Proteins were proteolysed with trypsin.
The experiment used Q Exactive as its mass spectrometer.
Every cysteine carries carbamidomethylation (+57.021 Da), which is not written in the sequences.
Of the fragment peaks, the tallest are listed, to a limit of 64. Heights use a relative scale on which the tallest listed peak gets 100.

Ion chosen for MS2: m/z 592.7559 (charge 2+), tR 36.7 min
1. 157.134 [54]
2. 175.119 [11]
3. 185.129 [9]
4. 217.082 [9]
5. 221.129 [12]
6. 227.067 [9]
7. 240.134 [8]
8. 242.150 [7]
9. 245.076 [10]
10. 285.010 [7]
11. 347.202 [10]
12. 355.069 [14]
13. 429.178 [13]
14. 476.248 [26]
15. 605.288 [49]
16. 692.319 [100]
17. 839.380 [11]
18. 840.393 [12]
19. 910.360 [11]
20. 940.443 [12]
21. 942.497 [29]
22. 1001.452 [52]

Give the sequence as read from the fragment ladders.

Precursor: m/z 592.7559; charge: 2+; neutral mass: 1183.497 Da.

With water plus a proton (19.018) as the starting point, the y ladder from the C-terminus reads:
y1 175.119: +156.101 = R
y3 347.202: +172.083 = a gap that could be A + T
y4 476.248: +129.046 = E
y5 605.288: +129.040 = E
y6 692.319: +87.031 = S
y7 839.380: +147.061 = F
y8 940.443: +101.063 = T
Whole peptide (MH+) minus the last y ion: 244.06 = a gap that could be D + E

These singly charged ions give only part of the sequence: [gap 244.06]TFSEE[gap 172.083]R.

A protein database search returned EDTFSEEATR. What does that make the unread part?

ED accounts for the 244.06 gap (calc. 244.070).
AT accounts for the 172.083 gap (calc. 172.085).
Its calculated mass is 1183.499 Da, and the precursor gives 1183.497.

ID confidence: very high
Peaks accounted for: y1 at 175.119, a2 at 217.082, b2-H2O at 227.067, b2 at 245.076, y3 at 347.202, y4 at 476.248, y5 at 605.288, y6 at 692.319, y7 at 839.380, y8 at 940.443